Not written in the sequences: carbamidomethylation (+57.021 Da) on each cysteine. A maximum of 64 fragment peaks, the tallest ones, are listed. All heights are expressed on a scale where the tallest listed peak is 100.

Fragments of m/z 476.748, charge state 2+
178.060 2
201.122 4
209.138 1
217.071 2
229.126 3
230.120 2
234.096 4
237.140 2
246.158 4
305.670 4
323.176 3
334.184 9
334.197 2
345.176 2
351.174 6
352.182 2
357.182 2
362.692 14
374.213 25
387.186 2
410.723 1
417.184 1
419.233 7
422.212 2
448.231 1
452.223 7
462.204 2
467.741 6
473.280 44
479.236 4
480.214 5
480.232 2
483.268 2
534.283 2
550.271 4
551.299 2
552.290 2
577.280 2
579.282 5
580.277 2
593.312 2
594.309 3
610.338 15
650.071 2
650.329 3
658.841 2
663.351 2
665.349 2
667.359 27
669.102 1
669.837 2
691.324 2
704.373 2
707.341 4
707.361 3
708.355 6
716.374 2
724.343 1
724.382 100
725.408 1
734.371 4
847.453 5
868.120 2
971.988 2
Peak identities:
  246.158 y(2) +AR
  374.213 y(3) +Q
  473.280 y(4) +V
  237.140 y(4)^2+
  610.338 y(5) +H
  305.670 y(5)^2+
  667.359 y(6) +G
  334.184 y(6)^2+
  724.382 y(7) +G
  362.692 y(7)^2+
  419.233 y(8)^2+ +L
  480.214 b(5)
  579.282 b(6) +V
  707.341 b(7) +Q
  229.126 y(2)-NH3
  357.182 y(3)-NH3
  593.312 y(5)-NH3
  650.329 y(6)-NH3
  707.361 y(7)-NH3
  410.723 y(8)-NH3^2+
  462.204 b(5)-H2O
  345.176 b(7)-H2O^2+
  201.122 a(2)
  452.223 a(5)
  467.741 precursor-H2O^2+
  351.174 GGHV internal
  422.212 GHVQ internal
Candidate: DLGGHVQAR
Probability correct: 99%
Alternatives: none close
PTMs: none; Chemical formula: C39H65N15O13; Calculated monoisotopic mass: 951.4886 Da; Precursor neutral mass: 951.481 Da; Residues the ladder does not order: A8-R9

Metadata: The sample was prepared from Homo sapiens. Experimental condition: material: esophagogastric junction tissue. Digest: trypsin. Run on autoflex.